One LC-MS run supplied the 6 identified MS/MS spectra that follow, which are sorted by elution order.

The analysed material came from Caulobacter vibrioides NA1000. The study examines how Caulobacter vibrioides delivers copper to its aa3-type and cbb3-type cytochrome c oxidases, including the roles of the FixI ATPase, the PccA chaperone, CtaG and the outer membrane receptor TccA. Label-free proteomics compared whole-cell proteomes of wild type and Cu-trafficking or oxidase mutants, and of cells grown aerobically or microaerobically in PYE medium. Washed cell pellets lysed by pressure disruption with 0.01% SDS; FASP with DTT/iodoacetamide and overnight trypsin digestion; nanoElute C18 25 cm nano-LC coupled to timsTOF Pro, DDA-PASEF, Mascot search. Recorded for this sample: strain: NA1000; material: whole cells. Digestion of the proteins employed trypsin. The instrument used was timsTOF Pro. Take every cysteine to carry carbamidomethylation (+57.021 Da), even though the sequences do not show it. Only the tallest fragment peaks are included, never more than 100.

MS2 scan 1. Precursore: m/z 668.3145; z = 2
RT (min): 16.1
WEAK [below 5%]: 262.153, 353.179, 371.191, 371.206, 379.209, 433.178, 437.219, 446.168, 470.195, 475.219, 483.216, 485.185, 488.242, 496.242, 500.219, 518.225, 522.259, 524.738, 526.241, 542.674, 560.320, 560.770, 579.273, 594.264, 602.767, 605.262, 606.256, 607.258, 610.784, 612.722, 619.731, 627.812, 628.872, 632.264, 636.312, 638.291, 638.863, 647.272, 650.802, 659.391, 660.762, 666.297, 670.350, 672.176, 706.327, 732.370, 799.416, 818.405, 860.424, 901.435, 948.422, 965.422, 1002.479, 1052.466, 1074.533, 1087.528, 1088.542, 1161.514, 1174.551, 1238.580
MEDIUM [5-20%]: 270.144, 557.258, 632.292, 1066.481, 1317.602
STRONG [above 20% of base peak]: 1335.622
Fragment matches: 632.292 = y5 | 818.405 = y7 +SV | 965.422 = y8 +M(ox) | 483.216 = y8^2 | 1066.481 = y9 +T | 1238.580 = y11 +TA | 270.144 = b3 +PTA | 371.191 = b4 +T | 518.225 = b5 +M(ox) | 605.262 = b6 +S | 1161.514 = b11 | 901.435 = y8-64 | 948.422 = y8-17 | 1002.479 = y9-64 | 524.738 = y9-18^2 | 610.784 = y11-18^2 | 353.179 = b4-18 | 500.219 = b5-18 | 636.312 = parent-64^2 | 1335.622 = parent
Peptide: PTATM(ox)SVEAQER
Est. probability: 99%
PTMs: oxidation on M5 | Precursor error: +0.6 ppm | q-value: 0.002 | From protein: RNA polymerase-binding transcription factor DksA (dksA, B8H0C0) | Location: 120-131 | Species: Caulobacter vibrioides | Neutral mass: 1334.614 Da

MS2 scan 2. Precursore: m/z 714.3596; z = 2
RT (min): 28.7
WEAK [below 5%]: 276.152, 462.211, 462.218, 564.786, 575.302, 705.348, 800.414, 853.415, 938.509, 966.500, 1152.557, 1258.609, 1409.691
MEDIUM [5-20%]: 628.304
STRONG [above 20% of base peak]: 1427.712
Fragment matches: 276.152 = y2 +EK | 462.218 = y4 +GE | 575.302 = y5 +I | 800.414 = y7 +PQ | 564.786 = y10^2 +GRD | 628.304 = b6 | 853.415 = b8 +PQ | 966.500 = b9 +I | 1152.557 = b11 +GE | 938.509 = a9 | 705.348 = parent-18^2 | 1427.712 = parent
Peptide: AVEGRDPQIGEEK
Est. probability: 90%
PTMs: none | Precursor error: -0.4 ppm | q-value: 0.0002 | From protein: Elongation factor Tu (tufA, Q99QM0) | Location: 178-190 | Species: Caulobacter vibrioides | Neutral mass: 1426.705 Da | Cleavage: one end was not made by the enzyme

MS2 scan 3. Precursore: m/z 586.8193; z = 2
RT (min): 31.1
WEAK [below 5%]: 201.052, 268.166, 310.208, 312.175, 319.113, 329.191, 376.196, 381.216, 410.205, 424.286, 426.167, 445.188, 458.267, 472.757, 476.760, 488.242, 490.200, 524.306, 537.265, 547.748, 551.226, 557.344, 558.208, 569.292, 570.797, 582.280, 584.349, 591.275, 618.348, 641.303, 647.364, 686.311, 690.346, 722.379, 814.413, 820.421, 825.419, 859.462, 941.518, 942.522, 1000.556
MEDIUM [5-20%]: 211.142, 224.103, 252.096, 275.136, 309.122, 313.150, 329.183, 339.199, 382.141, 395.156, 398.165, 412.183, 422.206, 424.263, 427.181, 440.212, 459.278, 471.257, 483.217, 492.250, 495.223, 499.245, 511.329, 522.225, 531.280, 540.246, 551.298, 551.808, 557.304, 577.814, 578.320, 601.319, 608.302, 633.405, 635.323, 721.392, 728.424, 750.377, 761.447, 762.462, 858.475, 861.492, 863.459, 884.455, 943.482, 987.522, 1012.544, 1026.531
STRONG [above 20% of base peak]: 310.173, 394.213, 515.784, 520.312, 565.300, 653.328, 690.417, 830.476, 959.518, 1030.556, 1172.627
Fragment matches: 310.173 = y2 +YK | 520.312 = y4 +PL | 633.405 = y5 +L | 690.417 = y6 +G | 761.447 = y7 +A | 830.476 = y8 +S(-h2o) | 959.518 = y9 +E | 1030.556 = y10 +A | 515.784 = y10^2 | 551.298 = y11^2 +A | 412.183 = b5 | 483.217 = b6 +A | 540.246 = b7 +G | 653.328 = b8 +L | 750.377 = b9 +P | 863.459 = b10 +L | 1026.531 = b11 +Y | 941.518 = y9-18 | 471.257 = y9-18^2 | 1012.544 = y10-18 | 522.225 = b7-18 | 635.323 = b8-18 | 722.379 = a9 | 577.814 = parent-18^2 | 1172.627 = parent | 211.142 = LP internal | 268.166 = GLP internal | 578.320 = parent-18^2 isotope | 942.522 = y9-18 isotope
Peptide: AAAES(-h2o)AGLPLYK
Est. probability: 90%
PTMs: dehydration on S5 | Precursor error: +0.3 ppm | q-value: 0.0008 | From protein: Enolase (eno, B8GW68) | Location: 121-132 | Species: Caulobacter vibrioides | Neutral mass: 1171.624 Da

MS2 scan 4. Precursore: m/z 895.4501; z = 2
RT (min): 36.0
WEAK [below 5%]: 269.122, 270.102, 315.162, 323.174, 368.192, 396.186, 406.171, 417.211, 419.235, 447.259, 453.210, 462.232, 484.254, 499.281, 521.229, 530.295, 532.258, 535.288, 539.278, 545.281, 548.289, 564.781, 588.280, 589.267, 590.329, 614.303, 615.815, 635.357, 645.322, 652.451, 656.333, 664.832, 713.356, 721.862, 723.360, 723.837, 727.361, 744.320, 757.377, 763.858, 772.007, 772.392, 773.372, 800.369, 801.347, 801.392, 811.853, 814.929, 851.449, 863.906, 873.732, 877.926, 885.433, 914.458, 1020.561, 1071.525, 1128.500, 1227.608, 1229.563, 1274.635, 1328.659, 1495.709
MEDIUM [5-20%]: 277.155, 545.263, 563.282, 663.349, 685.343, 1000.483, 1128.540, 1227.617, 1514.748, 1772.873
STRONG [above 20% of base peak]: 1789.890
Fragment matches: 419.235 = y3 +LMR | 548.289 = y4 +E | 685.343 = y5 +H | 800.369 = y6 +D | 1000.483 = y8 +SI | 1071.525 = y9 +A | 1128.540 = y10 +G | 564.781 = y10^2 | 1227.617 = y11 +V | 614.303 = y11^2 | 1328.659 = y12 +T | 664.832 = y12^2 | 721.862 = y13^2 +N | 757.377 = y14^2 +A | 277.155 = b2 +YI | 462.232 = b4 +AN | 563.282 = b5 +T | 656.333 = y12-17^2 | 713.356 = y13-17^2 | 1495.709 = y14-18 | 545.263 = b5-18 | 645.322 = b6-17 | 772.392 = b8-18 | 773.372 = b8-17 | 535.288 = a5 | 1789.890 = parent | 453.210 = SIDH internal
Peptide: YIANTVGASIDHELMR
Est. probability: 99%
PTMs: none | Precursor error: +1.6 ppm | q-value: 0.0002 | From protein: Beta-barrel porin type 2 (CCNA_00162, A0A0H3C3X1) | Location: 333-348 | Species: Caulobacter vibrioides | Neutral mass: 1788.886 Da | Cleavage: one end was not made by the enzyme

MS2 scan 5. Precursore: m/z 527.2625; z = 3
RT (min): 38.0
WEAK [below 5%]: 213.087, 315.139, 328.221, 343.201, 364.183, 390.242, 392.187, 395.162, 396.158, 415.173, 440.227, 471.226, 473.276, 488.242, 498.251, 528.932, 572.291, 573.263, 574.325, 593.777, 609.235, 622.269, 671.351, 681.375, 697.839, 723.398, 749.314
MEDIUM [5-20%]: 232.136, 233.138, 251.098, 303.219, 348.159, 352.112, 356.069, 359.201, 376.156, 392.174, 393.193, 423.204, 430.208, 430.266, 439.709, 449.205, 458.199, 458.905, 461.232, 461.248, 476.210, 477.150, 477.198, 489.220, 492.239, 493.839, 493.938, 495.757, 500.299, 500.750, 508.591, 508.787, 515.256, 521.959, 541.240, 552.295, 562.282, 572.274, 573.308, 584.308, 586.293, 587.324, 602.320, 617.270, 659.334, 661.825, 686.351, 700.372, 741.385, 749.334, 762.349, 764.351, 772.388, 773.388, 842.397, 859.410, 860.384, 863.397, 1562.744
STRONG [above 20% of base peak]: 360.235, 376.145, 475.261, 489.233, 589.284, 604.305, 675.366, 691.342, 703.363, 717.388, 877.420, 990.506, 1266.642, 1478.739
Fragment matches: 303.219 = y2 +RK | 360.235 = y3 +G | 475.261 = y4 +D | 604.305 = y5 +E | 717.388 = y6 +L | 359.201 = y6^2 | 877.420 = y7 +C | 990.506 = y8 +I | 495.757 = y8^2 | 552.295 = y9^2 +L | 1266.642 = y10 +Y | 691.342 = y11^2 +D | 461.232 = y11^3 | 1478.739 = y12 +P | 477.198 = b4 | 703.363 = b6 +LI | 863.397 = b7 +C | 586.293 = y5-18 | 700.372 = y6-17 | 859.410 = y7-18 | 860.384 = y7-17 | 430.208 = y7-18^2 | 572.274 = b5-18 | 449.205 = a4 | 675.366 = a6 | 213.087 = PD internal | 390.242 = YLI internal | 458.199 = EDGR internal | 489.233 = PDYL internal | 602.320 = PDYLI internal | 762.349 = PDYLIC internal
Peptide: TPDYLICLEDGRK
Est. probability: 99%
PTMs: only the fixed ones | Precursor error: -3.5 ppm | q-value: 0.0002 | From protein: ROS/MUCR transcriptional regulator MucR2 (mucR2, A0A0H3C684) | Location: 66-78 | Species: Caulobacter vibrioides | Neutral mass: 1578.766 Da | Cleavage: one end was not made by the enzyme

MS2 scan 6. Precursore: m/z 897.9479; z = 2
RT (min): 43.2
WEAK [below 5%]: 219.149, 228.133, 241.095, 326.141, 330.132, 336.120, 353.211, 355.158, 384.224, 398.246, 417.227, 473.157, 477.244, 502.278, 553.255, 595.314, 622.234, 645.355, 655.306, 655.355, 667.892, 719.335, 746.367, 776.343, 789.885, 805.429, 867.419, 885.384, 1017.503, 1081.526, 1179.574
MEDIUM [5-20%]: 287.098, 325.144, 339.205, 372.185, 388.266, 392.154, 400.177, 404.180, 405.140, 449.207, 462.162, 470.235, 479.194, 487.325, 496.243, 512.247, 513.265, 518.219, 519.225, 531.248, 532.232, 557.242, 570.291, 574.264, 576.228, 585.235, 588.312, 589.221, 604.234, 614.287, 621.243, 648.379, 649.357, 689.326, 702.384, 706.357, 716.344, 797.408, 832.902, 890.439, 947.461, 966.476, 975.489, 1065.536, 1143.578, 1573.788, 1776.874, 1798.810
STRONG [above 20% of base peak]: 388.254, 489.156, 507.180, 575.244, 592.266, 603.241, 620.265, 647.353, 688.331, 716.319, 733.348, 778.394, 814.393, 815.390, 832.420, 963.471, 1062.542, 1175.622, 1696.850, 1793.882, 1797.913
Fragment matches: 388.254 = y4 | 487.325 = y5 +V | 647.353 = y6 +C | 778.394 = y7 +M | 963.471 = y9 +NA | 1062.542 = y10 +V | 1175.622 = y11 +L | 588.312 = y11^2 | 336.120 = b3 +GYN(deam) | 507.180 = b5 +GN | 620.265 = b6 +I | 733.348 = b7 +L | 832.420 = b8 +V | 1017.503 = b10 +NA | 603.241 = b6-17 | 716.319 = b7-17 | 815.390 = b8-17 | 228.133 = NI internal | 287.098 = N(deam)GN internal
Peptide: GYN(deam)GNILVNAMCVGLAK
Est. probability: 90%
Lower-ranked matches: GYNGN(deam)ILVNAMCVGLAK, 10%
PTMs: deamidation on N3 | Precursor error: +0.5 ppm | From protein: Phosphoribosylformylglycinamidine synthase subunit PurL (purL, Q9A5F0) | Location: 177-193 | Species: Caulobacter vibrioides | Neutral mass: 1793.881 Da